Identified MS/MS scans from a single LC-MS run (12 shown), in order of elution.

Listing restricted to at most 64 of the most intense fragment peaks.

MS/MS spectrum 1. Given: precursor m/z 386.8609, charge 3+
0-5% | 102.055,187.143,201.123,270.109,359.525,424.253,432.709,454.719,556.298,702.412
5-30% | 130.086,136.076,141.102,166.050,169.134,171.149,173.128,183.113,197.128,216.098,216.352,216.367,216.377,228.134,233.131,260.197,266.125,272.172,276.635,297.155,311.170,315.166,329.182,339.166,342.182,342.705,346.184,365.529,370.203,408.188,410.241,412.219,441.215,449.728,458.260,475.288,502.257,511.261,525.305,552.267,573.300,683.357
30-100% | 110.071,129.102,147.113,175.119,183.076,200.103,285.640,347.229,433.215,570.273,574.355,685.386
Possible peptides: {"M[+15.9949]LNTLHSGNR": 0.99}
Precursor mass error: -0.2 ppm
Residues whose order the peaks leave open: M1-L2, N3-T4, G8-N9
Annotated peaks: y1+ = 175.119; y3+ = 346.184; y4+ = 433.215; y5+ = 570.273; y5++ = 285.640; y6+ = 683.357; y6++ = 342.182; y8++ = 449.728; y5-H2O+ = 552.267; y5-H2O++ = 276.635; y8-NH3++ = 441.215; b2-CH4SO+ = 197.128; b3-CH4SO+ = 311.170; b4-CH4SO+ = 412.219; b5-CH4SO+ = 525.305; a2+ = 233.131; prec-CH4SO+++ = 365.529; LNT internal = 329.182; immonium H = 110.071

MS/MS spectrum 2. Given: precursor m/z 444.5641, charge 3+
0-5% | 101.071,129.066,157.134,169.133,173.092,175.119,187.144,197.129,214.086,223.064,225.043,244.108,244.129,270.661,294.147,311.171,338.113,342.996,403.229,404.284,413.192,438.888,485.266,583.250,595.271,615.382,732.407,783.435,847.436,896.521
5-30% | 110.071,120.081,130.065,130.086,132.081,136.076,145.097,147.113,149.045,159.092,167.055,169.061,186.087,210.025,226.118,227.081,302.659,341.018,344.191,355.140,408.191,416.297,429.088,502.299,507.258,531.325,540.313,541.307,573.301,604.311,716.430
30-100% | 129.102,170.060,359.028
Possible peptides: {"WGQLDKPVNM[+15.9949]K": 0.99}
Precursor mass error: +0.1 ppm
Residues whose order the peaks leave open: Q3-L4
Annotated peaks: y1+ = 147.113; y2+ = 294.147; y3+ = 408.191; y4+ = 507.258; y5+ = 604.311; y5++ = 302.659; y6+ = 732.407; y7+ = 847.436; y10++ = 573.301; b2+ = 244.108; y1-H2O+ = 129.102; y1-NH3+ = 130.086; y3-CH4SO+ = 344.191; y5-CH4SO+ = 540.313; y5-CH4SO++ = 270.661; y7-CH4SO+ = 783.435; y8-CH4SO+ = 896.521; y10-CH4SO++ = 541.307; b3-NH3+ = 355.140; b5-NH3+ = 583.250; prec-NH3+++ = 438.888; PVN internal = 311.171; immonium Q = 101.071; immonium W = 159.092

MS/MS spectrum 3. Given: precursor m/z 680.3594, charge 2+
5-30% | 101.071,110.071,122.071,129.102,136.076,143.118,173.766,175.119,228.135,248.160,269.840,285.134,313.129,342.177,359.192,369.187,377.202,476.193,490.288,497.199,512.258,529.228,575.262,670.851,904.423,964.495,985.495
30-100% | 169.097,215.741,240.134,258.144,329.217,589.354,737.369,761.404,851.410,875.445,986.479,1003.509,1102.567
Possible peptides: {"VSAVQNGDVIETK": 0.99}
Precursor mass error: +0.1 ppm
Residues whose order the peaks leave open: V1-A3, G7-D8, T12-K13
Annotated peaks: y2+ = 248.160; y3+ = 377.202; y4+ = 490.288; y5+ = 589.354; y7+ = 761.404; y8+ = 875.445; y9+ = 1003.509; y10+ = 1102.567; b3+ = 258.144; y1-H2O+ = 129.102; y3-H2O+ = 359.192; y9-H2O+ = 985.495; y9-NH3+ = 986.479; b2-H2O+ = 169.097; b3-H2O+ = 240.134; VQ internal = 228.135; VQN internal = 342.177; immonium Q = 101.071

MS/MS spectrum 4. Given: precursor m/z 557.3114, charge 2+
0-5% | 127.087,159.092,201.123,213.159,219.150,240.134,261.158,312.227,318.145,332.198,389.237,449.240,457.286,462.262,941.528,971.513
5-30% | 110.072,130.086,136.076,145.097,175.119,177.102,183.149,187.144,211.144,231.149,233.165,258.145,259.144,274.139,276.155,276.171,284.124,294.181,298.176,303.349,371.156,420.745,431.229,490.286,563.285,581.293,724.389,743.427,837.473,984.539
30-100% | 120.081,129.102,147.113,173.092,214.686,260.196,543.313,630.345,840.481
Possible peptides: {"TATPLSPADIK": 0.99}
Precursor mass error: +0.5 ppm
Residues whose order the peaks leave open: T1-A2, P7-D9
Annotated peaks: y1+ = 147.113; y2+ = 260.196; y5+ = 543.313; y6+ = 630.345; y7+ = 743.427; y8+ = 840.481; y8++ = 420.745; y9+ = 941.528; b2+ = 173.092; b3+ = 274.139; y1-H2O+ = 129.102; y1-NH3+ = 130.086; y9-H2O++ = 462.262; a2+ = 145.097; PAD internal = 284.124; PLS internal = 298.176; SPAD internal = 371.156; PLSPAD internal = 581.293

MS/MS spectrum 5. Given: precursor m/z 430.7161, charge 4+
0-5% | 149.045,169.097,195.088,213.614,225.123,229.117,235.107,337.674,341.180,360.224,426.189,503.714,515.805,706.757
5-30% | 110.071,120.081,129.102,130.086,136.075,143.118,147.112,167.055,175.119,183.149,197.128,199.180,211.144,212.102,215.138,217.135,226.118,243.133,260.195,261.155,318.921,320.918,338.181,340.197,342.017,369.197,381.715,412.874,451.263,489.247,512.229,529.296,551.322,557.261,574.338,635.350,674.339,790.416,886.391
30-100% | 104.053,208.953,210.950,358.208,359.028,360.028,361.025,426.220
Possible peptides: {"ELMPLLHGGSQMGGHR": 0.90}
Precursor mass error: +0.5 ppm
Residues whose order the peaks leave open: E1-L2, M3-L6, G8-Q11, G14-H15
Annotated peaks: y1+ = 175.119; y3+ = 369.197; y4+ = 426.220; y4++ = 213.614; y5+ = 557.261; y9+ = 886.391; y10++ = 512.229; b2+ = 243.133; y10-NH3++ = 503.714; b2-H2O+ = 225.123; a2+ = 215.138; immonium M = 104.053; immonium H = 110.071

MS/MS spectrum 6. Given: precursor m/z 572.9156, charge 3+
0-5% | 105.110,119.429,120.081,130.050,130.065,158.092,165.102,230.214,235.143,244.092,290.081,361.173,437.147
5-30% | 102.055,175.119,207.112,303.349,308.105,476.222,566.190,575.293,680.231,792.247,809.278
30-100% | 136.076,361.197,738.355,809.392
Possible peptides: {"FC[+57.0215]EENEVAYVDWR": 0.99}
Precursor mass error: -0.0 ppm
Residues whose order the peaks leave open: F1-C2
Annotated peaks: y1+ = 175.119; y2+ = 361.197; y3+ = 476.222; y4+ = 575.293; y5+ = 738.355; y6+ = 809.392; b2+ = 308.105; b3+ = 437.147; b4+ = 566.190; b5+ = 680.231; b6+ = 809.278; y1-NH3+ = 158.092; b6-NH3+ = 792.247; EN internal = 244.092; C[+57.0215]E internal = 290.081; immonium E = 102.055; immonium F = 120.081; immonium Y = 136.076

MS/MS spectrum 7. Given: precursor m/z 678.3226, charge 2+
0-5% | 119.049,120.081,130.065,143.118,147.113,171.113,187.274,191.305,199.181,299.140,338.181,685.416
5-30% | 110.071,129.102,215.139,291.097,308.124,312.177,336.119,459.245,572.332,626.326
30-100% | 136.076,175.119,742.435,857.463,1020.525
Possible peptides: {"DGYYDGLIFHR": 0.99}
Precursor mass error: +0.0 ppm
Residues whose order the peaks leave open: D1-Y3
Annotated peaks: y1+ = 175.119; y2+ = 312.177; y3+ = 459.245; y4+ = 572.332; y5+ = 685.416; y6+ = 742.435; y7+ = 857.463; y8+ = 1020.525; b3+ = 336.119; a3+ = 308.124; GL-CO internal = 143.118; GL internal = 171.113; immonium H = 110.071; immonium F = 120.081; immonium Y = 136.076

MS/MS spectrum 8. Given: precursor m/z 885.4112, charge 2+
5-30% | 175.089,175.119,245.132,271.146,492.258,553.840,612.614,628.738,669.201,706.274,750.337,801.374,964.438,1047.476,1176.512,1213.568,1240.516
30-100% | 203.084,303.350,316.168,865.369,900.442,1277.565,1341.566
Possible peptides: {"AMLLTEM[+15.9949]VDEEVAM[+15.9949]R": 0.99}
Precursor mass error: +1.9 ppm
Residues whose order the peaks leave open: A1-M2, E6-M7, V12-M14
Annotated peaks: y1+ = 175.119; y4+ = 492.258; y6+ = 750.337; y7+ = 865.369; y8+ = 964.438; y10+ = 1240.516; y11+ = 1341.566; b2+ = 203.084; b3+ = 316.168; y7-CH4SO+ = 801.374; y8-CH4SO+ = 900.442; y9-CH4SO+ = 1047.476; y10-CH4SO+ = 1176.512; y11-CH4SO+ = 1277.565; a2+ = 175.089; ML internal = 245.132

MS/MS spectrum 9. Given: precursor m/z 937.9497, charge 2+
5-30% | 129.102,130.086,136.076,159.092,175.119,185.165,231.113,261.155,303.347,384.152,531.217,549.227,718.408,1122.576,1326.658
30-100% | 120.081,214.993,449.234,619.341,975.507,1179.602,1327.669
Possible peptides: {"FTDGGAFGFGAEVGISTNK": 0.90}
Precursor mass error: +0.1 ppm
Residues whose order the peaks leave open: F1-A6, G10-E12, G14-I15, S16-T17, N18-K19
Annotated peaks: y2+ = 261.155; y4+ = 449.234; y6+ = 619.341; y7+ = 718.408; y10+ = 975.507; y11+ = 1122.576; y12+ = 1179.602; y13+ = 1326.658; b6+ = 549.227; y1-H2O+ = 129.102; y1-NH3+ = 130.086; b2-H2O+ = 231.113; b6-H2O+ = 531.217; immonium F = 120.081

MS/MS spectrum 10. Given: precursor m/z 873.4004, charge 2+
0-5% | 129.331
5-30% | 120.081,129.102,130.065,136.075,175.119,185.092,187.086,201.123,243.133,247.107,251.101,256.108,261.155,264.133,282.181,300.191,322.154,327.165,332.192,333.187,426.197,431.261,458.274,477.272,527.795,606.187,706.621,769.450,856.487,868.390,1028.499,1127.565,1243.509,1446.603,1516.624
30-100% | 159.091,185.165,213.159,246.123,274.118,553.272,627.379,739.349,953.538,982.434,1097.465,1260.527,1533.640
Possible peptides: {"VLSWYDNEWGYSAR": 0.99}
Precursor mass error: +1.0 ppm
Residues whose order the peaks leave open: V1-L2, G10-Y11, S12-A13
Annotated peaks: y1+ = 175.119; y3+ = 333.187; y5+ = 553.272; y6+ = 739.349; y7+ = 868.390; y8+ = 982.434; y9+ = 1097.465; y10+ = 1260.527; y11+ = 1446.603; y12+ = 1533.640; b2+ = 213.159; b3+ = 300.191; y10-NH3+ = 1243.509; b3-H2O+ = 282.181; a2+ = 185.165; LS internal = 201.123; SW-CO internal = 246.123; YS internal = 251.101; SW-H2O internal = 256.108; SW internal = 274.118; immonium Y = 136.075; immonium W = 159.091

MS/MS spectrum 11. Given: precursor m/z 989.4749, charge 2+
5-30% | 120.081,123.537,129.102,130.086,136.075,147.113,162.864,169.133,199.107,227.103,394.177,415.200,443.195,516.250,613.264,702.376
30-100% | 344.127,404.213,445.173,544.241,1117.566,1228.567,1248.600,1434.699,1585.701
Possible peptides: {"TPMDVSVMGC[+57.0215]VVNAIGEAK": 0.90}
Precursor mass error: -0.9 ppm
Residues whose order the peaks leave open: T1-P2, M3-D4, S6-V7, G9-V12, N13-I15, G16-A18
Annotated peaks: y1+ = 147.113; y4+ = 404.213; y7+ = 702.376; y11+ = 1117.566; y12+ = 1248.600; y14+ = 1434.699; b2+ = 199.107; b4+ = 445.173; b5+ = 544.241; y1-H2O+ = 129.102; y1-NH3+ = 130.086; b6-H2O+ = 613.264; a5+ = 516.250; PMD internal = 344.127; PMDV internal = 443.195

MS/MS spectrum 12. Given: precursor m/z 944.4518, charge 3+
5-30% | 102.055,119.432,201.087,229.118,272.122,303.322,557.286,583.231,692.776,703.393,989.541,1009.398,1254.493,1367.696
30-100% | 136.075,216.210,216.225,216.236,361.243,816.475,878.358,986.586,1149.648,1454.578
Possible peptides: {"DTERDNFMSSAEAVEYGLIDQVLTK": 0.90}
Precursor mass error: +0.2 ppm
Residues whose order the peaks leave open: D1-F7, S9-A11, E12-A13, V14-E15, G17-L18, D20-V22, L23-K25
Annotated peaks: y3+ = 361.243; y6+ = 703.393; y7+ = 816.475; y9+ = 986.586; y10+ = 1149.648; b7+ = 878.358; b8+ = 1009.398; b11+ = 1254.493; b13+ = 1454.578; b10-H2O++ = 583.231; AE internal = 201.087; VE internal = 229.118; AEA internal = 272.122; immonium E = 102.055; immonium Y = 136.075

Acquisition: Experimental condition: organism: microbial mat metagenome (Epsilon- and Gammaproteobacteria); material: filamentous microbial biofilm; setting: shallow-water marine gas vent, about 3 m depth; extract: total protein, Laemmli buffer and urea, in-gel trypsin digest; method: label-free nanoLC-MS/MS, C18, Q Exactive HF, data-dependent acquisition. Protease used: trypsin.